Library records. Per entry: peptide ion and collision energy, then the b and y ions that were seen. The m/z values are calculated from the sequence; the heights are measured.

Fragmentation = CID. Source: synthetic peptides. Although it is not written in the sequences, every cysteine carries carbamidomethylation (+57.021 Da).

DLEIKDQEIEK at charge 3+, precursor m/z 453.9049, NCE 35
[229.118, 150] b2,[358.161, 40] b3,[389.239, 20] y3,[445.235, 70] y7²⁺,
[501.777, 240] y8²⁺,[566.298, 1000] y9²⁺

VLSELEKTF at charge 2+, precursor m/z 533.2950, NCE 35
[166.086, 90] y1,[213.160, 160] b2,[267.134, 90] y2,[300.192, 30] b3,
[395.229, 80] y3,[400.232, 20] b7²⁺,[427.219, 70] y7²⁺,[429.234, 50] b4,
[450.755, 100] b8²⁺,[483.761, 30] y8²⁺,[524.271, 1000] y4,[542.318, 30] b5,
[637.356, 140] y5,[671.361, 70] b6,[766.398, 60] y6,[799.456, 110] b7,
[853.430, 610] y7,[900.504, 240] b8,[966.514, 20] y8

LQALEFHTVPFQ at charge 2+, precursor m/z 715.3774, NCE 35
[242.150, 30] b2,[294.145, 320] y2,[313.187, 30] b3,[391.198, 560] y3,
[426.271, 30] b4,[438.224, 20] y7²⁺,[490.266, 10] y4,[520.282, 20] b9²⁺,
[555.314, 30] b5,[559.287, 20] y9²⁺,[568.809, 70] b10²⁺,[642.343, 120] b11²⁺,
[658.835, 50] y11²⁺,[702.382, 20] b6,[728.373, 30] y6,[839.441, 20] b7,
[875.441, 50] y7,[940.489, 20] b8,[1004.484, 60] y8,[1039.557, 1000] b9,
[1117.568, 40] y9,[1136.610, 430] b10,[1188.605, 90] y10,[1283.678, 180] b11

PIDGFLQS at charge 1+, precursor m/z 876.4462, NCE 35
[326.171, 260] b3,[347.193, 30] y3,[383.193, 30] b4,[494.261, 50] y4,
[530.261, 400] b5,[551.282, 40] y5,[643.345, 620] b6,[666.309, 70] y6,
[771.404, 1000] b7,[779.393, 30] y7